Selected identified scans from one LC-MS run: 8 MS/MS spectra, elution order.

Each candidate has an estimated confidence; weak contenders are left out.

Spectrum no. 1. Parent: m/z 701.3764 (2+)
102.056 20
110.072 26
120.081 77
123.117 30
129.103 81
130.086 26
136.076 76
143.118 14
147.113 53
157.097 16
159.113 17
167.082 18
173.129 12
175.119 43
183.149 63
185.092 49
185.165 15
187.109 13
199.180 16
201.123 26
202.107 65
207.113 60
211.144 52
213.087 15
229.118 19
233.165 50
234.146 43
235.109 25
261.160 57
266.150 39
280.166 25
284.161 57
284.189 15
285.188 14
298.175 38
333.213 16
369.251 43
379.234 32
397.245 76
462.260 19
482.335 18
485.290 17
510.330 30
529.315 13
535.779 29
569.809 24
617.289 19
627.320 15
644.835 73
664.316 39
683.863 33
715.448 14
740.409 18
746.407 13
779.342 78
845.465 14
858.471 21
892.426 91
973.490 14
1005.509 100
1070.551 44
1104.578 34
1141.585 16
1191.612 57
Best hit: LPSVLIDSDEVSK (confidence 0.99)
Chemical formula: C61H104N14O23; Mass error: -1.2 ppm
Marked peaks:
102.056 20 imm. E
110.072 26 unassigned
120.081 77 unassigned
123.117 30 unassigned
129.103 81 y1-H2O
130.086 26 y1-NH3
136.076 76 unassigned
143.118 14 unassigned
147.113 53 y1
157.097 16 int PS-CO
159.113 17 int SV-CO
167.082 18 int PS-H2O
173.129 12 unassigned
175.119 43 unassigned
183.149 63 a2
185.092 49 int PS
185.165 15 unassigned
187.109 13 int SV
199.180 16 unassigned
201.123 26 int ID-CO
202.107 65 unassigned
207.113 60 unassigned
211.144 52 b2
213.087 15 unassigned
229.118 19 int ID
233.165 50 unassigned
234.146 43 y2
235.109 25 unassigned
261.160 57 unassigned
266.150 39 int PSV-H2O
280.166 25 b3-H2O
284.161 57 int PSV
284.189 15 unassigned
285.188 14 unassigned
298.175 38 b3
333.213 16 y3
369.251 43 a4
379.234 32 b4-H2O
397.245 76 b4
462.260 19 y4
482.335 18 a5
485.290 17 unassigned
510.330 30 b5
529.315 13 unassigned
535.779 29 unassigned
569.809 24 unassigned
617.289 19 unassigned
627.320 15 unassigned
644.835 73 y12++
664.316 39 y6
683.863 33 unassigned
715.448 14 unassigned
740.409 18 unassigned
746.407 13 unassigned
779.342 78 y7
845.465 14 unassigned
858.471 21 unassigned
892.426 91 y8
973.490 14 unassigned
1005.509 100 y9
1070.551 44 unassigned
1104.578 34 y10
1141.585 16 unassigned
1191.612 57 y11

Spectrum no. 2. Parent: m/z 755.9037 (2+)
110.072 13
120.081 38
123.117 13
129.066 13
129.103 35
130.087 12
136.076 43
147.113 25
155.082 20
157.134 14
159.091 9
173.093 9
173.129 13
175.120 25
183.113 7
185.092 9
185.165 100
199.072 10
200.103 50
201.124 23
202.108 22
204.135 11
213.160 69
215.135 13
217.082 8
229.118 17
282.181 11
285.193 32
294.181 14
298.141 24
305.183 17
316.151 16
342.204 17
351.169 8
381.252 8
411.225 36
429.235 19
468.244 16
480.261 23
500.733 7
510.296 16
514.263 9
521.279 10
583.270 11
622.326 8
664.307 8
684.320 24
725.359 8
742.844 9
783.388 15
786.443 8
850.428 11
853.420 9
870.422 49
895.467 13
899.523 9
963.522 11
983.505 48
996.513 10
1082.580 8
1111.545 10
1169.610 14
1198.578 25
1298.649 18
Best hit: LVESVISVTDYTGK (confidence 0.99)
Chemical formula: C67H111N15O24; Mass error: +0.1 ppm
Marked peaks:
110.072 13 unassigned
120.081 38 unassigned
123.117 13 unassigned
129.066 13 unassigned
129.103 35 y1-H2O
130.087 12 y1-NH3
136.076 43 imm. Y
147.113 25 y1
155.082 20 unassigned
157.134 14 unassigned
159.091 9 unassigned
173.093 9 unassigned
173.129 13 int IS-CO
175.120 25 unassigned
183.113 7 int IS-H2O
185.092 9 unassigned
185.165 100 a2
199.072 10 int ES-H2O
200.103 50 unassigned
201.124 23 int IS
202.108 22 unassigned
204.135 11 y2
213.160 69 b2
215.135 13 unassigned
217.082 8 int ES
229.118 17 int VE
282.181 11 unassigned
285.193 32 unassigned
294.181 14 unassigned
298.141 24 int VES-H2O
305.183 17 y3
316.151 16 int VES
342.204 17 b3
351.169 8 unassigned
381.252 8 unassigned
411.225 36 b4-H2O
429.235 19 b4
468.244 16 y4
480.261 23 unassigned
500.733 7 unassigned
510.296 16 b5-H2O
514.263 9 unassigned
521.279 10 unassigned
583.270 11 y5
622.326 8 unassigned
664.307 8 unassigned
684.320 24 y6
725.359 8 unassigned
742.844 9 unassigned
783.388 15 y7
786.443 8 unassigned
850.428 11 unassigned
853.420 9 unassigned
870.422 49 y8
895.467 13 unassigned
899.523 9 unassigned
963.522 11 unassigned
983.505 48 y9
996.513 10 unassigned
1082.580 8 y10
1111.545 10 unassigned
1169.610 14 y11
1198.578 25 unassigned
1298.649 18 y12

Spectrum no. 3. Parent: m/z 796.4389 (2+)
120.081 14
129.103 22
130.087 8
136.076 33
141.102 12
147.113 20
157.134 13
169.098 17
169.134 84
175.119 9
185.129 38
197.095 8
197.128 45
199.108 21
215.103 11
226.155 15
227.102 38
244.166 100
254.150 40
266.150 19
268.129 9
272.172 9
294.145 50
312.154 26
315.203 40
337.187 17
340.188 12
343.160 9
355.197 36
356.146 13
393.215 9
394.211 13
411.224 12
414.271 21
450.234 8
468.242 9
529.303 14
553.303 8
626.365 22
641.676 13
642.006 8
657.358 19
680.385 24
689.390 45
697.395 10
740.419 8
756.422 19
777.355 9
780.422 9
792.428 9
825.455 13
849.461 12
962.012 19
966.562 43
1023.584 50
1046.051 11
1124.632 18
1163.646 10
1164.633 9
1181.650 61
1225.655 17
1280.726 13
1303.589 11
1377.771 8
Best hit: (+42.01)-ATPVGTGPIVQDVAPK (confidence 0.99)
Chemical formula: C71H118N18O23; Mass error: +1.0 ppm
Marked peaks:
120.081 14 unassigned
129.103 22 y1-H2O
130.087 8 y1-NH3
136.076 33 unassigned
141.102 12 int AP-CO
147.113 20 y1
157.134 13 unassigned
169.098 17 int AP
169.134 84 int PV-CO
175.119 9 unassigned
185.129 38 unassigned
197.095 8 b2-H2O
197.128 45 int PV
199.108 21 int TP
215.103 11 b2
226.155 15 y2-H2O
227.102 38 unassigned
244.166 100 y2
254.150 40 int PVG
266.150 19 unassigned
268.129 9 unassigned
272.172 9 unassigned
294.145 50 b3-H2O
312.154 26 b3
315.203 40 y3
337.187 17 unassigned
340.188 12 unassigned
343.160 9 int VQD
355.197 36 int TPVG
356.146 13 unassigned
393.215 9 b4-H2O
394.211 13 unassigned
411.224 12 b4
414.271 21 y4
450.234 8 b5-H2O
468.242 9 b5
529.303 14 y5
553.303 8 unassigned
626.365 22 unassigned
641.676 13 unassigned
642.006 8 unassigned
657.358 19 y6
680.385 24 y14-H2O++
689.390 45 y14++
697.395 10 unassigned
740.419 8 unassigned
756.422 19 y7
777.355 9 unassigned
780.422 9 unassigned
792.428 9 unassigned
825.455 13 unassigned
849.461 12 unassigned
962.012 19 unassigned
966.562 43 y9
1023.584 50 y10
1046.051 11 unassigned
1124.632 18 y11
1163.646 10 y12-H2O
1164.633 9 y12-NH3
1181.650 61 y12
1225.655 17 unassigned
1280.726 13 y13
1303.589 11 unassigned
1377.771 8 y14

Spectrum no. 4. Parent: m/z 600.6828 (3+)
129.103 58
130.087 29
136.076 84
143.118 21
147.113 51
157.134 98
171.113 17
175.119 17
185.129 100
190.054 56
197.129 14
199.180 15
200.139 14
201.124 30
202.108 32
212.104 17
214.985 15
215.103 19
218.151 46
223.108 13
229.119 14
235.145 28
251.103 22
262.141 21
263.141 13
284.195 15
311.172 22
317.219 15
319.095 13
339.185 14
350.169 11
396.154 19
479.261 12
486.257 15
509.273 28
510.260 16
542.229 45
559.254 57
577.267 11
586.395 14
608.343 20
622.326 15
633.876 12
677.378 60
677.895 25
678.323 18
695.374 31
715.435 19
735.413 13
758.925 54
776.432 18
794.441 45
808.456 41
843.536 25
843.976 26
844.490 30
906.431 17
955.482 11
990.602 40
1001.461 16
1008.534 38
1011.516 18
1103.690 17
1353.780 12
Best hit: LAVYSYLFKEGVLVAK (confidence 0.99)
Chemical formula: C88H138N18O22; Mass error: +1.8 ppm
Marked peaks:
129.103 58 y1-H2O
130.087 29 y1-NH3
136.076 84 imm. Y
143.118 21 int AV-CO
147.113 51 y1
157.134 98 a2
171.113 17 int AV
175.119 17 unassigned
185.129 100 b2
190.054 56 unassigned
197.129 14 unassigned
199.180 15 unassigned
200.139 14 y2-H2O
201.124 30 y2-NH3
202.108 32 unassigned
212.104 17 unassigned
214.985 15 unassigned
215.103 19 unassigned
218.151 46 y2
223.108 13 int YS-CO
229.119 14 unassigned
235.145 28 int VY-CO
251.103 22 int YS
262.141 21 unassigned
263.141 13 int VY
284.195 15 b3
311.172 22 unassigned
317.219 15 y3
319.095 13 unassigned
339.185 14 unassigned
350.169 11 int VYS
396.154 19 unassigned
479.261 12 unassigned
486.257 15 unassigned
509.273 28 unassigned
510.260 16 unassigned
542.229 45 unassigned
559.254 57 unassigned
577.267 11 unassigned
586.395 14 y6
608.343 20 unassigned
622.326 15 unassigned
633.876 12 y11++
677.378 60 unassigned
677.895 25 unassigned
678.323 18 unassigned
695.374 31 unassigned
715.435 19 y7
735.413 13 unassigned
758.925 54 y13++
776.432 18 unassigned
794.441 45 unassigned
808.456 41 y14++
843.536 25 y8
843.976 26 y15++
844.490 30 unassigned
906.431 17 unassigned
955.482 11 unassigned
990.602 40 y9
1001.461 16 unassigned
1008.534 38 unassigned
1011.516 18 unassigned
1103.690 17 y10
1353.780 12 y12

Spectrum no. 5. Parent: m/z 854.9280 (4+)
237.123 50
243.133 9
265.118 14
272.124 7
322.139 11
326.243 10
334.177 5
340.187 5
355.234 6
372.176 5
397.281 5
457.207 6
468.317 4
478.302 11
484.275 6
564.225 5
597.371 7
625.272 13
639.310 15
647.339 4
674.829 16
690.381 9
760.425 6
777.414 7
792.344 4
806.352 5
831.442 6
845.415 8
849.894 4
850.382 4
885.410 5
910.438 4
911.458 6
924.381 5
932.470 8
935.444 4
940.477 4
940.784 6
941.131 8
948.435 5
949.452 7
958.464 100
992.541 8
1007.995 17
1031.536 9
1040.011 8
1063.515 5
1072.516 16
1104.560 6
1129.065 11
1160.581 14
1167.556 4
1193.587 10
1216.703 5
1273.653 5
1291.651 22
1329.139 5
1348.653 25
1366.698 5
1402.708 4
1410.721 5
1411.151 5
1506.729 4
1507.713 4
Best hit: VLIAAEYNGVELEVPEFNHPSDSKSPDFLAK picked at isotope +1 (confidence 0.90)
Chemical formula: C155H235N37O50
Marked peaks:
237.123 50 unassigned
243.133 9 int EL
265.118 14 unassigned
272.124 7 int AAE
322.139 11 unassigned
326.243 10 b3
334.177 5 unassigned
340.187 5 unassigned
355.234 6 unassigned
372.176 5 int ELE
397.281 5 b4
457.207 6 unassigned
468.317 4 b5
478.302 11 y4
484.275 6 unassigned
564.225 5 unassigned
597.371 7 unassigned
625.272 13 int PEFNH
639.310 15 y17+++
647.339 4 unassigned
674.829 16 unassigned
690.381 9 y6
760.425 6 b7
777.414 7 y7
792.344 4 unassigned
806.352 5 unassigned
831.442 6 unassigned
845.415 8 y15++
849.894 4 unassigned
850.382 4 unassigned
885.410 5 unassigned
910.438 4 unassigned
911.458 6 unassigned
924.381 5 unassigned
932.470 8 unassigned
935.444 4 unassigned
940.477 4 unassigned
940.784 6 unassigned
941.131 8 unassigned
948.435 5 unassigned
949.452 7 y17-H2O++
958.464 100 y17++
992.541 8 y9
1007.995 17 y18++
1031.536 9 unassigned
1040.011 8 unassigned
1063.515 5 y19-H2O++
1072.516 16 y19++
1104.560 6 unassigned
1129.065 11 y20++
1160.581 14 unassigned
1167.556 4 unassigned
1193.587 10 y21++
1216.703 5 unassigned
1273.653 5 unassigned
1291.651 22 y12
1329.139 5 unassigned
1348.653 25 unassigned
1366.698 5 unassigned
1402.708 4 unassigned
1410.721 5 unassigned
1411.151 5 unassigned
1506.729 4 unassigned
1507.713 4 unassigned

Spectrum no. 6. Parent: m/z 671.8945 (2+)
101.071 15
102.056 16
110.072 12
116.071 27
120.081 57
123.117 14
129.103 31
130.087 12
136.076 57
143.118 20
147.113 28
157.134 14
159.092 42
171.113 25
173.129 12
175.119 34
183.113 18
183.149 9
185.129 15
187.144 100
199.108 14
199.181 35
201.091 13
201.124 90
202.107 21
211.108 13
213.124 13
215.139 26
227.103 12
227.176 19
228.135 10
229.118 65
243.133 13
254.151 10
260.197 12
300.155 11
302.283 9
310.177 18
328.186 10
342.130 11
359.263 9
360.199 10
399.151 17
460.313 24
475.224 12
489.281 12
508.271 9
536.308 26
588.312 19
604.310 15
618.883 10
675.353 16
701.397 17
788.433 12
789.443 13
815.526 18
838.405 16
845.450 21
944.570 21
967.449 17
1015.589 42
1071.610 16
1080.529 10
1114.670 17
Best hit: EVVAEELITVLK (confidence 0.99)
Chemical formula: C61H107N13O20; Mass error: -0.8 ppm
Marked peaks:
101.071 15 unassigned
102.056 16 a1
110.072 12 unassigned
116.071 27 unassigned
120.081 57 unassigned
123.117 14 unassigned
129.103 31 y1-H2O
130.087 12 y1-NH3
136.076 57 unassigned
143.118 20 unassigned
147.113 28 y1
157.134 14 unassigned
159.092 42 unassigned
171.113 25 unassigned
173.129 12 unassigned
175.119 34 unassigned
183.113 18 unassigned
183.149 9 unassigned
185.129 15 unassigned
187.144 100 unassigned
199.108 14 unassigned
199.181 35 unassigned
201.091 13 unassigned
201.124 90 a2
202.107 21 unassigned
211.108 13 b2-H2O
213.124 13 unassigned
215.139 26 unassigned
227.103 12 unassigned
227.176 19 unassigned
228.135 10 unassigned
229.118 65 b2
243.133 13 unassigned
254.151 10 unassigned
260.197 12 y2
300.155 11 int VAE
302.283 9 unassigned
310.177 18 b3-H2O
328.186 10 b3
342.130 11 unassigned
359.263 9 y3
360.199 10 unassigned
399.151 17 unassigned
460.313 24 y4
475.224 12 unassigned
489.281 12 unassigned
508.271 9 unassigned
536.308 26 unassigned
588.312 19 unassigned
604.310 15 unassigned
618.883 10 unassigned
675.353 16 unassigned
701.397 17 unassigned
788.433 12 unassigned
789.443 13 unassigned
815.526 18 y7
838.405 16 unassigned
845.450 21 unassigned
944.570 21 y8
967.449 17 unassigned
1015.589 42 unassigned
1071.610 16 unassigned
1080.529 10 unassigned
1114.670 17 y10

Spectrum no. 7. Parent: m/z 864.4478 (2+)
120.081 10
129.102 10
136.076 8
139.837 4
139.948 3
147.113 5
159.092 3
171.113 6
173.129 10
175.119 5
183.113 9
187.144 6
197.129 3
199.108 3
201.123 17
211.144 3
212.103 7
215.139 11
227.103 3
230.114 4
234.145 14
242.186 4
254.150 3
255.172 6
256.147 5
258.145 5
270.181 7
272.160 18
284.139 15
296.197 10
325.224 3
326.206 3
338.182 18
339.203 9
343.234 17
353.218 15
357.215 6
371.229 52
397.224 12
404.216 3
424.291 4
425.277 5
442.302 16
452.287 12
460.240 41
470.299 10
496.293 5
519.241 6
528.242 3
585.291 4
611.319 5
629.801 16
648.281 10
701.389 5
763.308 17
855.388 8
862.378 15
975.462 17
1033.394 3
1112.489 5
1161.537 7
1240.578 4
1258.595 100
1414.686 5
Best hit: VTLGVPWLVDEDQEK (confidence 0.99)
Chemical formula: C78H122N18O26; Mass error: +1.9 ppm
Marked peaks:
120.081 10 unassigned
129.102 10 y1-H2O
136.076 8 unassigned
139.837 4 unassigned
139.948 3 unassigned
147.113 5 y1
159.092 3 imm. W
171.113 6 int LG
173.129 10 a2
175.119 5 unassigned
183.113 9 b2-H2O
187.144 6 int TL-CO
197.129 3 int VP
199.108 3 unassigned
201.123 17 b2
211.144 3 unassigned
212.103 7 unassigned
215.139 11 int TL
227.103 3 unassigned
230.114 4 unassigned
234.145 14 unassigned
242.186 4 unassigned
254.150 3 int GVP
255.172 6 unassigned
256.147 5 int PW-CO
258.145 5 y2-H2O
270.181 7 int LGV
272.160 18 int TLG
284.139 15 int PW
296.197 10 b3-H2O
325.224 3 unassigned
326.206 3 unassigned
338.182 18 unassigned
339.203 9 unassigned
343.234 17 a4
353.218 15 b4-H2O
357.215 6 unassigned
371.229 52 b4
397.224 12 int PWL
404.216 3 y3
424.291 4 unassigned
425.277 5 unassigned
442.302 16 a5
452.287 12 b5-H2O
460.240 41 unassigned
470.299 10 b5
496.293 5 int VPWL
519.241 6 y4
528.242 3 unassigned
585.291 4 unassigned
611.319 5 int PWLVD
629.801 16 y10++
648.281 10 y5
701.389 5 unassigned
763.308 17 y6
855.388 8 unassigned
862.378 15 y7
975.462 17 y8
1033.394 3 unassigned
1112.489 5 unassigned
1161.537 7 y9
1240.578 4 y10-H2O
1258.595 100 y10
1414.686 5 y12

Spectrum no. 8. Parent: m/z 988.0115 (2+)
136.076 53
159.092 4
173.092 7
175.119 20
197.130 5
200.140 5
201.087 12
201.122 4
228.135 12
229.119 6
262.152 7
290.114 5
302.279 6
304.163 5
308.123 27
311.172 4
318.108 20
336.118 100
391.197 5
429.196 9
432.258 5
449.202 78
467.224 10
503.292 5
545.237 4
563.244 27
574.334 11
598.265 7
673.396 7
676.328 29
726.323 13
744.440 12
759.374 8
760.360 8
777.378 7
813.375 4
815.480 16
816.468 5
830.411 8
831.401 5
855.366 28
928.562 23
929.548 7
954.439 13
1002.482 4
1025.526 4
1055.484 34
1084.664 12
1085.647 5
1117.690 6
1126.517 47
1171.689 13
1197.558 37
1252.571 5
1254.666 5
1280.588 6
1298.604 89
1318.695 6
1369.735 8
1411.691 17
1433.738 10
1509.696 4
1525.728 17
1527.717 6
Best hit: AEIDLDM(+15.99)SGVLAAVAAAVSR (confidence 0.99)
Chemical formula: C83H143N23O30S; Mass error: -0.4 ppm
Marked peaks:
136.076 53 unassigned
159.092 4 unassigned
173.092 7 a2
175.119 20 y1
197.130 5 unassigned
200.140 5 unassigned
201.087 12 b2
201.122 4 unassigned
228.135 12 unassigned
229.119 6 unassigned
262.152 7 y2
290.114 5 unassigned
302.279 6 unassigned
304.163 5 unassigned
308.123 27 unassigned
311.172 4 unassigned
318.108 20 unassigned
336.118 100 unassigned
391.197 5 unassigned
429.196 9 b4
432.258 5 y4
449.202 78 unassigned
467.224 10 unassigned
503.292 5 y5
545.237 4 unassigned
563.244 27 unassigned
574.334 11 y6
598.265 7 unassigned
673.396 7 y7
676.328 29 unassigned
726.323 13 unassigned
744.440 12 y8
759.374 8 unassigned
760.360 8 unassigned
777.378 7 unassigned
813.375 4 unassigned
815.480 16 y9
816.468 5 unassigned
830.411 8 unassigned
831.401 5 unassigned
855.366 28 unassigned
928.562 23 y10
929.548 7 unassigned
954.439 13 unassigned
1002.482 4 unassigned
1025.526 4 unassigned
1055.484 34 unassigned
1084.664 12 y12
1085.647 5 unassigned
1117.690 6 unassigned
1126.517 47 unassigned
1171.689 13 y13
1197.558 37 unassigned
1252.571 5 unassigned
1254.666 5 unassigned
1280.588 6 unassigned
1298.604 89 unassigned
1318.695 6 y14
1369.735 8 unassigned
1411.691 17 unassigned
1433.738 10 y15
1509.696 4 unassigned
1525.728 17 b16-H2O
1527.717 6 unassigned

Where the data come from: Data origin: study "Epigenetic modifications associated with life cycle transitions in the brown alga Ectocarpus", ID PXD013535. The sample comes from Ectocarpus siliculosus. Protease: trypsin. The peptide ions were fragmented by HCD; the mass spectrometer was Q Exactive HF-X.